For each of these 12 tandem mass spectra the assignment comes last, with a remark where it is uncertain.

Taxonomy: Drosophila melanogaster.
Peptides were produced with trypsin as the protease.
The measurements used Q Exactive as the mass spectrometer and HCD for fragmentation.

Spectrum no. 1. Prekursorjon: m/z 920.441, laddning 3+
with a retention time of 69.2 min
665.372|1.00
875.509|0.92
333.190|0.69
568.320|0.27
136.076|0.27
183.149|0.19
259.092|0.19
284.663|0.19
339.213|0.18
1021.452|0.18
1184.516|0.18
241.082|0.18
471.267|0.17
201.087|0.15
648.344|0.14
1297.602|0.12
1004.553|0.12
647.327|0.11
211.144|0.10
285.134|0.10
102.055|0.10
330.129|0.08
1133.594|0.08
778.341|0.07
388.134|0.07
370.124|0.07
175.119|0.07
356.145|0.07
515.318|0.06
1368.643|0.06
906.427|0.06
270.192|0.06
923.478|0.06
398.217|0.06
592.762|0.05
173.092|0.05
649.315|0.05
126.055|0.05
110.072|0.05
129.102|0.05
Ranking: {"RLS[Phospho]PIMQDYIAEEEEPLPPPQAR": "98%"}
Chemical formula: C118H188N31O41PS; Species: Drosophila melanogaster; Stretches of unproven order: R1-L2, S3-I5, M6-Q7, P16-L17, P20-A22
Identified fragments:
665.372|1.00 [y6]
875.509|0.92 [y8]
333.190|0.69 [y6 2+]
568.320|0.27 [y5]
136.076|0.27 [imm Y]
183.149|0.19 [internal PI-CO]
259.092|0.19 [internal EE]
284.663|0.19 [y5 2+]
339.213|0.18 [b3-H3PO4]
1021.452|0.18 [b8]
1184.516|0.18 [b9]
241.082|0.18 [internal EE-H2O]
471.267|0.17 [y4]
201.087|0.15 [internal AE]
648.344|0.14 [y6-NH3]
1297.602|0.12 [b10]
1004.553|0.12 [y9]
647.327|0.11 [b5]
211.144|0.10 [internal PI]
285.134|0.10 [?]
102.055|0.10 [imm E]
330.129|0.08 [internal AEE]
1133.594|0.08 [y10]
778.341|0.07 [?]
388.134|0.07 [internal EEE]
370.124|0.07 [internal EEE-H2O]
175.119|0.07 [y1]
356.145|0.07 [internal EEP]
515.318|0.06 [?]
1368.643|0.06 [b11]
906.427|0.06 [b7]
270.192|0.06 [b2]
923.478|0.06 [b8-H3PO4]
398.217|0.06 [?]
592.762|0.05 [b9 2+]
173.092|0.05 [internal AE-CO]
649.315|0.05 [?]
126.055|0.05 [?]
110.072|0.05 [?]
129.102|0.05 [?]

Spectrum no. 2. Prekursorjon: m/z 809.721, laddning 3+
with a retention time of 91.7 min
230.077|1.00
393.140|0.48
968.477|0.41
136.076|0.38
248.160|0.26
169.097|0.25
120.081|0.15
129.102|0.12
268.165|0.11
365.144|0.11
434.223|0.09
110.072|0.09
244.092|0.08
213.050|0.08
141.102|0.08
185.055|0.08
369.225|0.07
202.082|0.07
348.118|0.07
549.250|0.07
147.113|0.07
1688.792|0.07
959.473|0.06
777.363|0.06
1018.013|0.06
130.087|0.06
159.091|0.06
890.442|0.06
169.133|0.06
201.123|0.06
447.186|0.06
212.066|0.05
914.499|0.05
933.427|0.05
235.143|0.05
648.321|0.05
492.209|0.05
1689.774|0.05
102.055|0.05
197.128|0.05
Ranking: {"DNYVPAVSALEQDIIEVDADTK with a sodium ion in place of a proton (+21.982 Da); the site is not settled": "40%"}
Identified fragments:
230.077|1.00 [b2]
393.140|0.48 [b3]
968.477|0.41 [y18 2+]
136.076|0.38 [imm Y]
248.160|0.26 [y2]
169.097|0.25 [internal PA]
120.081|0.15 [?]
129.102|0.12 [y1-H2O]
268.165|0.11 [internal VPA]
365.144|0.11 [a3]
434.223|0.09 [y4]
110.072|0.09 [?]
244.092|0.08 [?]
213.050|0.08 [b2-NH3]
141.102|0.08 [internal PA-CO]
185.055|0.08 [?]
369.225|0.07 [?]
202.082|0.07 [a2]
348.118|0.07 [?]
549.250|0.07 [y5]
147.113|0.07 [y1]
1688.792|0.07 [?]
959.473|0.06 [y18-H2O 2+]
777.363|0.06 [y7]
1018.013|0.06 [y19 2+]
130.087|0.06 [y1-NH3]
159.091|0.06 [?]
890.442|0.06 [y8]
169.133|0.06 [internal VP-CO]
201.123|0.06 [?]
447.186|0.06 [?]
212.066|0.05 [b2-H2O]
914.499|0.05 [?]
933.427|0.05 [?]
235.143|0.05 [?]
648.321|0.05 [y6]
492.209|0.05 [b4]
1689.774|0.05 [?]
102.055|0.05 [imm E]
197.128|0.05 [internal VP]

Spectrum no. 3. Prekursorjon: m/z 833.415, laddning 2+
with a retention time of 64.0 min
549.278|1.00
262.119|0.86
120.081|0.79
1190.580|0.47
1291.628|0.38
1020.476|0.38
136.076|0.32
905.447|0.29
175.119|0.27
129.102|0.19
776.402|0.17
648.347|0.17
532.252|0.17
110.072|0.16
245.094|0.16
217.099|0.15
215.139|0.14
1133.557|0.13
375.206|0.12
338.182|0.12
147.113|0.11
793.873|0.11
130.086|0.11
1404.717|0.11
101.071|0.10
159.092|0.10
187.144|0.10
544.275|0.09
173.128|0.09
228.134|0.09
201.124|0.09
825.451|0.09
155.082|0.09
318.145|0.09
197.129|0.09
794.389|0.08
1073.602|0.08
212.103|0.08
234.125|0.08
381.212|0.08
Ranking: {"FNLTGLN[Deamidated]EQVPNYR": "99%"}
Chemical formula: C74H112N20O24; Stretches of unproven order: F1-N2, P11-N12
Identified fragments:
549.278|1.00 [y4]
262.119|0.86 [b2]
120.081|0.79 [imm F]
1190.580|0.47 [y10]
1291.628|0.38 [y11]
1020.476|0.38 [y8]
136.076|0.32 [imm Y]
905.447|0.29 [y7]
175.119|0.27 [y1]
129.102|0.19 [?]
776.402|0.17 [y6]
648.347|0.17 [y5]
532.252|0.17 [y4-NH3]
110.072|0.16 [?]
245.094|0.16 [b2-NH3]
217.099|0.15 [?]
215.139|0.14 [internal LT]
1133.557|0.13 [y9]
375.206|0.12 [b3]
338.182|0.12 [y2]
147.113|0.11 [?]
793.873|0.11 [?]
130.086|0.11 [?]
1404.717|0.11 [y12]
101.071|0.10 [imm Q]
159.092|0.10 [?]
187.144|0.10 [internal LT-CO]
544.275|0.09 [?]
173.128|0.09 [?]
228.134|0.09 [internal NL]
201.124|0.09 [?]
825.451|0.09 [?]
155.082|0.09 [?]
318.145|0.09 [?]
197.129|0.09 [internal VP]
794.389|0.08 [?]
1073.602|0.08 [?]
212.103|0.08 [internal PN]
234.125|0.08 [a2]
381.212|0.08 [?]

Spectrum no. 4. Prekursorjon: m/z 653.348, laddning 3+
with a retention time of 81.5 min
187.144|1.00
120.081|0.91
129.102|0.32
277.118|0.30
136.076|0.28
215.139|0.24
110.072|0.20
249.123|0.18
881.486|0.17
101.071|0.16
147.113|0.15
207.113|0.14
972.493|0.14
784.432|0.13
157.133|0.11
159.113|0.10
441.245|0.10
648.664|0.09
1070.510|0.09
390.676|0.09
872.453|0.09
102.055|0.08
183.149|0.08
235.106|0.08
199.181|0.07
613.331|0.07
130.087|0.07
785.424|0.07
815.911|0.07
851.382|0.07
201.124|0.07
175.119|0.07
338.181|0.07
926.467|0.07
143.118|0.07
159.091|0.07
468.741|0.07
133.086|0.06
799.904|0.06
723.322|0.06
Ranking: {"TLIDALDAILPPARPTDK and a calcium ion in place of two protons (+37.947 Da), position not fixed by the fragments": "40%"}
Identified fragments:
187.144|1.00 [a2]
120.081|0.91 [?]
129.102|0.32 [y1-H2O]
277.118|0.30 [?]
136.076|0.28 [?]
215.139|0.24 [b2]
110.072|0.20 [?]
249.123|0.18 [?]
881.486|0.17 [y8]
101.071|0.16 [?]
147.113|0.15 [y1]
207.113|0.14 [?]
972.493|0.14 [?]
784.432|0.13 [y7]
157.133|0.11 [?]
159.113|0.10 [?]
441.245|0.10 [y8 2+]
648.664|0.09 [?]
1070.510|0.09 [?]
390.676|0.09 [?]
872.453|0.09 [y16 2+]
102.055|0.08 [?]
183.149|0.08 [?]
235.106|0.08 [?]
199.181|0.07 [?]
613.331|0.07 [?]
130.087|0.07 [y1-NH3]
785.424|0.07 [?]
815.911|0.07 [y15 2+]
851.382|0.07 [b8]
201.124|0.07 [?]
175.119|0.07 [?]
338.181|0.07 [?]
926.467|0.07 [?]
143.118|0.07 [?]
159.091|0.07 [?]
468.741|0.07 [?]
133.086|0.06 [?]
799.904|0.06 [?]
723.322|0.06 [?]

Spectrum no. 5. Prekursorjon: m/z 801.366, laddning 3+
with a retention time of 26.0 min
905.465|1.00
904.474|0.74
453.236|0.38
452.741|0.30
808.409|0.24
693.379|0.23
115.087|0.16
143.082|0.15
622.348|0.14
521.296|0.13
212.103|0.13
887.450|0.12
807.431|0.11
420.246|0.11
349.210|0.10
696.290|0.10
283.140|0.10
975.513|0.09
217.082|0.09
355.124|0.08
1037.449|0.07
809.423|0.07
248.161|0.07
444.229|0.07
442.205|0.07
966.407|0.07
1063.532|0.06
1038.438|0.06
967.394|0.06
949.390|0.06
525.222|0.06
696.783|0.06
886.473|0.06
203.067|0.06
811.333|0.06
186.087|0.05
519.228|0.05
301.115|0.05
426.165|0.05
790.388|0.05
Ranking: {"AANNAAGHGSN[Deamidated]ATDSSAPNATTATTK": "40%", "AAN[Deamidated]NAAGHGSNATDSSAPNATTATTK": "35%", "AANN[Deamidated]AAGHGSNATDSSAPNATTATTK": "15%"}
Same sequence; the site is what is uncertain.
Species: Drosophila melanogaster
Identified fragments for the first candidate:
905.465|1.00 [?]
904.474|0.74 [y9]
453.236|0.38 [?]
452.741|0.30 [y9 2+]
808.409|0.24 [?]
693.379|0.23 [y7]
115.087|0.16 [a2]
143.082|0.15 [b2]
622.348|0.14 [y6]
521.296|0.13 [y5]
212.103|0.13 [internal PN]
887.450|0.12 [y9-NH3]
807.431|0.11 [y8]
420.246|0.11 [y4]
349.210|0.10 [y3]
696.290|0.10 [?]
283.140|0.10 [internal APN]
975.513|0.09 [y10]
217.082|0.09 [internal TD]
355.124|0.08 [?]
1037.449|0.07 [b12]
809.423|0.07 [?]
248.161|0.07 [y2]
444.229|0.07 [y9-NH3 2+]
442.205|0.07 [b5]
966.407|0.07 [b11]
1063.532|0.06 [?]
1038.438|0.06 [?]
967.394|0.06 [?]
949.390|0.06 [b11-NH3]
525.222|0.06 [?]
696.783|0.06 [?]
886.473|0.06 [y9-H2O]
203.067|0.06 [internal SN[Deamidated]]
811.333|0.06 [?]
186.087|0.05 [internal AN]
519.228|0.05 [b12 2+]
301.115|0.05 [?]
426.165|0.05 [?]
790.388|0.05 [y8-NH3]

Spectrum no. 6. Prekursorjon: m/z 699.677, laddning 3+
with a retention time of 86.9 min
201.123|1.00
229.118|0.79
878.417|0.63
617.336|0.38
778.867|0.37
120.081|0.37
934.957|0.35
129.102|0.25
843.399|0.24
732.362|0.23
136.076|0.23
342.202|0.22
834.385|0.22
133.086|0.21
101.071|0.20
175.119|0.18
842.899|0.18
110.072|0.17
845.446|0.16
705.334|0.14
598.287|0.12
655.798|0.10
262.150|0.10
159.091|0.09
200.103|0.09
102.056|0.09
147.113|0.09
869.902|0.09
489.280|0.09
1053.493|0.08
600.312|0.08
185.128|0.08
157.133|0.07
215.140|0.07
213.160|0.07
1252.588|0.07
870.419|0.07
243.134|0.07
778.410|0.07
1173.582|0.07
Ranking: {"DLLAQFVDEAQLDQNISR with a sodium ion in place of a proton (+21.982 Da) (unlocalised)": "90%"}
Species: Drosophila melanogaster
Identified fragments:
201.123|1.00 [a2]
229.118|0.79 [b2]
878.417|0.63 [y15 2+]
617.336|0.38 [y5]
778.867|0.37 [y13 2+]
120.081|0.37 [imm F]
934.957|0.35 [y16 2+]
129.102|0.25 [?]
843.399|0.24 [y14 2+ isotope]
732.362|0.23 [y6]
136.076|0.23 [?]
342.202|0.22 [b3]
834.385|0.22 [y14-NH3 2+]
133.086|0.21 [?]
101.071|0.20 [imm Q]
175.119|0.18 [y1]
842.899|0.18 [y14 2+]
110.072|0.17 [?]
845.446|0.16 [y7]
705.334|0.14 [y12 2+]
598.287|0.12 [?]
655.798|0.10 [y11 2+]
262.150|0.10 [y2]
159.091|0.09 [?]
200.103|0.09 [internal AQ]
102.056|0.09 [imm E]
147.113|0.09 [?]
869.902|0.09 [y15-NH3 2+]
489.280|0.09 [y4]
1053.493|0.08 [b9]
600.312|0.08 [y5-NH3]
185.128|0.08 [internal LA]
157.133|0.07 [internal LA-CO]
215.140|0.07 [?]
213.160|0.07 [?]
1252.588|0.07 [b11]
870.419|0.07 [?]
243.134|0.07 [?]
778.410|0.07 [?]
1173.582|0.07 [y10]

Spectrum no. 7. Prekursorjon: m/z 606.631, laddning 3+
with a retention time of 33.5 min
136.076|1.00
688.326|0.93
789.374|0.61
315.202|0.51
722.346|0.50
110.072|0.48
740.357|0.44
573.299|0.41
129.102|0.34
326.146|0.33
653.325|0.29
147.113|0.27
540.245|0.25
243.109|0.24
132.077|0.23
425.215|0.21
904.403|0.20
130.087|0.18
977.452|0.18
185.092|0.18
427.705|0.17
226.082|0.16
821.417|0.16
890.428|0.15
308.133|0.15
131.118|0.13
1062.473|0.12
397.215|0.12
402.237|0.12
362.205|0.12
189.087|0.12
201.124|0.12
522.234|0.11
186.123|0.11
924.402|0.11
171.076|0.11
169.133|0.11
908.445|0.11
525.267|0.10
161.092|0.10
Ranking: {"TSHVDLSVSTTN[Deamidated]GNSPAK picked at isotope +2": "90%"}
Chemical formula: C74H122N22O31; Species: Drosophila melanogaster; Stretches of unproven order: T1-S2, G13-N14, P16-A17
Identified fragments:
136.076|1.00 [?]
688.326|0.93 [y7]
789.374|0.61 [y8]
315.202|0.51 [y3]
722.346|0.50 [b7-H2O]
110.072|0.48 [imm H]
740.357|0.44 [b7]
573.299|0.41 [y6]
129.102|0.34 [y1-H2O]
326.146|0.33 [b3]
653.325|0.29 [b6]
147.113|0.27 [y1]
540.245|0.25 [b5]
243.109|0.24 [?]
132.077|0.23 [?]
425.215|0.21 [b4]
904.403|0.20 [?]
130.087|0.18 [y1-NH3]
977.452|0.18 [y10]
185.092|0.18 [internal SP]
427.705|0.17 [?]
226.082|0.16 [?]
821.417|0.16 [b8-H2O]
890.428|0.15 [y9]
308.133|0.15 [b3-H2O]
131.118|0.13 [?]
1062.473|0.12 [?]
397.215|0.12 [?]
402.237|0.12 [y4]
362.205|0.12 [?]
189.087|0.12 [b2]
201.124|0.12 [y2-NH3]
522.234|0.11 [b5-H2O]
186.123|0.11 [?]
924.402|0.11 [?]
171.076|0.11 [b2-H2O]
169.133|0.11 [?]
908.445|0.11 [b9-H2O]
525.267|0.10 [?]
161.092|0.10 [a2]

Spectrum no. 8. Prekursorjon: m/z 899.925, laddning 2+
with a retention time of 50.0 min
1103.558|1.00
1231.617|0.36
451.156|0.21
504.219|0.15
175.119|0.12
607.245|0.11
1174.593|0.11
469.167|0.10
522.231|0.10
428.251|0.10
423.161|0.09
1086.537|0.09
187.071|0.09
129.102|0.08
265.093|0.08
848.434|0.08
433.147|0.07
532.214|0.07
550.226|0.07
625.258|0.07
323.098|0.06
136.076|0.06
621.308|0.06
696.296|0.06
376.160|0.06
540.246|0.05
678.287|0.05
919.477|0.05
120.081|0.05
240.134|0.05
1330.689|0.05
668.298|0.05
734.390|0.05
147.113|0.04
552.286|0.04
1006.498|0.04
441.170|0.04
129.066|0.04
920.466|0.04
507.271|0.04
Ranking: {"EH[Oxidation]GEVGAPSANLNNAFR": "75%"}
Identified fragments:
1103.558|1.00 [y10]
1231.617|0.36 [y12]
451.156|0.21 [b4-H2O]
504.219|0.15 [?]
175.119|0.12 [y1]
607.245|0.11 [b6-H2O]
1174.593|0.11 [y11]
469.167|0.10 [b4]
522.231|0.10 [?]
428.251|0.10 [?]
423.161|0.09 [?]
1086.537|0.09 [y10-NH3]
187.071|0.09 [internal GE]
129.102|0.08 [?]
265.093|0.08 [b2-H2O]
848.434|0.08 [y7]
433.147|0.07 [?]
532.214|0.07 [?]
550.226|0.07 [b5-H2O]
625.258|0.07 [b6]
323.098|0.06 [?]
136.076|0.06 [?]
621.308|0.06 [y5]
696.296|0.06 [b7]
376.160|0.06 [?]
540.246|0.05 [?]
678.287|0.05 [b7-H2O]
919.477|0.05 [y8]
120.081|0.05 [imm F]
240.134|0.05 [?]
1330.689|0.05 [y13]
668.298|0.05 [a7]
734.390|0.05 [y6]
147.113|0.04 [?]
552.286|0.04 [y10 2+]
1006.498|0.04 [y9]
441.170|0.04 [a4]
129.066|0.04 [internal GA]
920.466|0.04 [?]
507.271|0.04 [y4]

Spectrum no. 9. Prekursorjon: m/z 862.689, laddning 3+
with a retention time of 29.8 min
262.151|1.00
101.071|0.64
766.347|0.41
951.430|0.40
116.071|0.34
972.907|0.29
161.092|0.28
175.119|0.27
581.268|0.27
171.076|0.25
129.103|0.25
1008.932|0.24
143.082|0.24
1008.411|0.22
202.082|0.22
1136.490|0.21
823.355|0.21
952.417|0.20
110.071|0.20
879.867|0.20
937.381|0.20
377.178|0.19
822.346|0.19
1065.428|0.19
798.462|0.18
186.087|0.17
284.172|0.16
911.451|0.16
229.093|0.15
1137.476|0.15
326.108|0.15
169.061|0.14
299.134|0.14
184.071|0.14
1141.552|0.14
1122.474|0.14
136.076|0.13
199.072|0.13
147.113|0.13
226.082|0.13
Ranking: {"GGGGNNNAADAESQGQGQGQGQGFDSR with a sodium ion in place of a proton (+21.982 Da); the site is not settled": "90%"}
Identified fragments:
262.151|1.00 [y2]
101.071|0.64 [imm Q]
766.347|0.41 [y7]
951.430|0.40 [y9]
116.071|0.34 [?]
972.907|0.29 [y19 2+]
161.092|0.28 [?]
175.119|0.27 [y1]
581.268|0.27 [y5]
171.076|0.25 [?]
129.103|0.25 [?]
1008.932|0.24 [?]
143.082|0.24 [internal AA]
1008.411|0.22 [y20 2+]
202.082|0.22 [?]
1136.490|0.21 [y11]
823.355|0.21 [?]
952.417|0.20 [?]
110.071|0.20 [?]
879.867|0.20 [y17 2+]
937.381|0.20 [y18 2+]
377.178|0.19 [y3]
822.346|0.19 [?]
1065.428|0.19 [y21 2+]
798.462|0.18 [?]
186.087|0.17 [internal NA]
284.172|0.16 [?]
911.451|0.16 [?]
229.093|0.15 [b4]
1137.476|0.15 [?]
326.108|0.15 [b5-NH3]
169.061|0.14 [?]
299.134|0.14 [?]
184.071|0.14 [?]
1141.552|0.14 [?]
1122.474|0.14 [y22 2+]
136.076|0.13 [?]
199.072|0.13 [?]
147.113|0.13 [?]
226.082|0.13 [?]

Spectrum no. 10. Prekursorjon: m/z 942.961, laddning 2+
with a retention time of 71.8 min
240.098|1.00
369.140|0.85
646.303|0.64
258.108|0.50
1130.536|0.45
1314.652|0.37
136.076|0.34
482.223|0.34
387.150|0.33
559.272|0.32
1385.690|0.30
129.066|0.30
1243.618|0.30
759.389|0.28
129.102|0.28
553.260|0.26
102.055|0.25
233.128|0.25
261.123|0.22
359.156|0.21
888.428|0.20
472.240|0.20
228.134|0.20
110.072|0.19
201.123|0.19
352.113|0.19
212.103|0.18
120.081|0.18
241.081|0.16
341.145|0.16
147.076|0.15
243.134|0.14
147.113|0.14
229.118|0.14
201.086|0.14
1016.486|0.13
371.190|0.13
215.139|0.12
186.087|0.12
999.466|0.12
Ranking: {"EQELAALNQELSSLN[Ammonia-loss]DK": "75%"}
Identified fragments:
240.098|1.00 [b2-H2O]
369.140|0.85 [b3-H2O]
646.303|0.64 [y6]
258.108|0.50 [b2]
1130.536|0.45 [y10]
1314.652|0.37 [y12]
136.076|0.34 [?]
482.223|0.34 [b4-H2O]
387.150|0.33 [b3]
559.272|0.32 [y5]
1385.690|0.30 [y13]
129.066|0.30 [?]
1243.618|0.30 [y11]
759.389|0.28 [y7]
129.102|0.28 [y1-H2O]
553.260|0.26 [b5-H2O]
102.055|0.25 [a1]
233.128|0.25 [?]
261.123|0.22 [?]
359.156|0.21 [y3]
888.428|0.20 [y8]
472.240|0.20 [y4]
228.134|0.20 [internal LN]
110.072|0.19 [?]
201.123|0.19 [internal LS]
352.113|0.19 [?]
212.103|0.18 [?]
120.081|0.18 [?]
241.081|0.16 [b2-NH3]
341.145|0.16 [y3-H2O]
147.076|0.15 [?]
243.134|0.14 [internal EL]
147.113|0.14 [y1]
229.118|0.14 [?]
201.086|0.14 [?]
1016.486|0.13 [y9]
371.190|0.13 [internal QEL]
215.139|0.12 [internal EL-CO]
186.087|0.12 [?]
999.466|0.12 [y9-NH3]

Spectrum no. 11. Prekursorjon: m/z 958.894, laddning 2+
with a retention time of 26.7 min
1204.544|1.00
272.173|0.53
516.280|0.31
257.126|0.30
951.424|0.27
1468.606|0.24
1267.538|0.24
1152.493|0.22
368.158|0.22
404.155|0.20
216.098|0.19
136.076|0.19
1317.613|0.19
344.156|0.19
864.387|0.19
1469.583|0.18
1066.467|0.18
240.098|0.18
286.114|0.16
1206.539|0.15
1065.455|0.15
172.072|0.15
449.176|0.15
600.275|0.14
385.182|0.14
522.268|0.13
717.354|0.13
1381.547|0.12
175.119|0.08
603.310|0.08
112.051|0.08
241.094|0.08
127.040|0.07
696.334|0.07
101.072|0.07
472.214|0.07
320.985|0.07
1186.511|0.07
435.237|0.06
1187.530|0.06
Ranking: {"GGGNYSNN[Deamidated]SNSGGNNSYPR": "90%", "GGGNYSNNSN[Deamidated]SGGNNSYPR": "5%"}
Same sequence; the site is what is uncertain.
Chemical formula: C75H109N27O33; Species: Drosophila melanogaster; Stretches of unproven order: G12-N15
Identified fragments for the first candidate:
1204.544|1.00 [?]
272.173|0.53 [y2]
516.280|0.31 [?]
257.126|0.30 [?]
951.424|0.27 [y9]
1468.606|0.24 [y14]
1267.538|0.24 [y12]
1152.493|0.22 [y11]
368.158|0.22 [?]
404.155|0.20 [?]
216.098|0.19 [?]
136.076|0.19 [imm Y]
1317.613|0.19 [?]
344.156|0.19 [?]
864.387|0.19 [y8]
1469.583|0.18 [?]
1066.467|0.18 [y10 isotope]
240.098|0.18 [?]
286.114|0.16 [b4]
1206.539|0.15 [?]
1065.455|0.15 [y10]
172.072|0.15 [b3]
449.176|0.15 [b5]
600.275|0.14 [?]
385.182|0.14 [?]
522.268|0.13 [y4]
717.354|0.13 [?]
1381.547|0.12 [y13]
175.119|0.08 [y1]
603.310|0.08 [?]
112.051|0.08 [?]
241.094|0.08 [?]
127.040|0.07 [?]
696.334|0.07 [?]
101.072|0.07 [?]
472.214|0.07 [?]
320.985|0.07 [?]
1186.511|0.07 [?]
435.237|0.06 [y3]
1187.530|0.06 [?]

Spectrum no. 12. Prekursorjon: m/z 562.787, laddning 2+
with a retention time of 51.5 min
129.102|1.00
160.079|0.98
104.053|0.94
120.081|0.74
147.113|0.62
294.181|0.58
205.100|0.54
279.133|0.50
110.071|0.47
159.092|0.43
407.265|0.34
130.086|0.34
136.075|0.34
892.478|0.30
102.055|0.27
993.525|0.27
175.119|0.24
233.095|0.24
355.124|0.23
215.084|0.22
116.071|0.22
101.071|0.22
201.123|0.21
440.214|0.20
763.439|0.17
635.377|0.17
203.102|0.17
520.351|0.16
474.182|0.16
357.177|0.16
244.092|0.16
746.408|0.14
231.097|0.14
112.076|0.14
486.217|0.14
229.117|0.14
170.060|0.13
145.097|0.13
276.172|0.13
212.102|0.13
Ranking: {"MTEQN[Deamidated]IIFK": "99%"}
Chemical formula: C50H81N11O16S; Species: Drosophila melanogaster; Stretches of unproven order: none
Identified fragments:
129.102|1.00 [y1-H2O]
160.079|0.98 [?]
104.053|0.94 [imm M]
120.081|0.74 [imm F]
147.113|0.62 [y1]
294.181|0.58 [y2]
205.100|0.54 [a2]
279.133|0.50 [?]
110.071|0.47 [?]
159.092|0.43 [?]
407.265|0.34 [y3]
130.086|0.34 [y1-NH3]
136.075|0.34 [?]
892.478|0.30 [y7]
102.055|0.27 [imm E]
993.525|0.27 [y8]
175.119|0.24 [?]
233.095|0.24 [b2]
355.124|0.23 [?]
215.084|0.22 [b2-H2O]
116.071|0.22 [?]
101.071|0.22 [imm Q]
201.123|0.21 [internal N[Deamidated]I-CO]
440.214|0.20 [?]
763.439|0.17 [y6]
635.377|0.17 [y5]
203.102|0.17 [internal TE-CO]
520.351|0.16 [y4]
474.182|0.16 [internal TEQN[Deamidated]]
357.177|0.16 [internal QN[Deamidated]I]
244.092|0.16 [internal QN[Deamidated]]
746.408|0.14 [y6-NH3]
231.097|0.14 [internal TE]
112.076|0.14 [?]
486.217|0.14 [internal EQN[Deamidated]I]
229.117|0.14 [internal N[Deamidated]I]
170.060|0.13 [?]
145.097|0.13 [?]
276.172|0.13 [y2-H2O]
212.102|0.13 [?]